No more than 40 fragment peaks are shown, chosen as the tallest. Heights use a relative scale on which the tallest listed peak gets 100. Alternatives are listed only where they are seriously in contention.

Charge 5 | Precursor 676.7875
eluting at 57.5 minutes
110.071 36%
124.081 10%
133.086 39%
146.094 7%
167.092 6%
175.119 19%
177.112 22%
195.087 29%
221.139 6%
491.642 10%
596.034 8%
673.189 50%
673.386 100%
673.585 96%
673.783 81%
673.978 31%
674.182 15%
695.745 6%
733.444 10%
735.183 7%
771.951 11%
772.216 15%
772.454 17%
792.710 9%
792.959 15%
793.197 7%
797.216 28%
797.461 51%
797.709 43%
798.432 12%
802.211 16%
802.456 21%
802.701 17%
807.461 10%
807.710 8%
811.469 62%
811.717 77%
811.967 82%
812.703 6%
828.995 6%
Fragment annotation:
175.12 → y1 +R
491.64 → y12^3+
596.03 → y15^3+ +LAE
695.75 → y18^3+ +GLE
733.44 → y19^3+ +L
195.09 → b2 +HG
792.96 → y13-NH3^2+
167.09 → a2
673.19 → parent-H2O^5+
673.39 → parent-NH3^5+
110.07 → immonium H
673.59 → parent-NH3^5+ isotope
673.78 → parent-NH3^5+ 2nd isotope
673.98 → parent-NH3^5+ 3rd isotope
Best hit: HGTFVGRIAQDLGLELAELVQRLFRVASKR [tentative, 60%] / anything else [tentative, 40%]

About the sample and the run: The sample comes from Homo sapiens. Proteolytic enzyme: trypsin. Tandem mass spectra were obtained by HCD.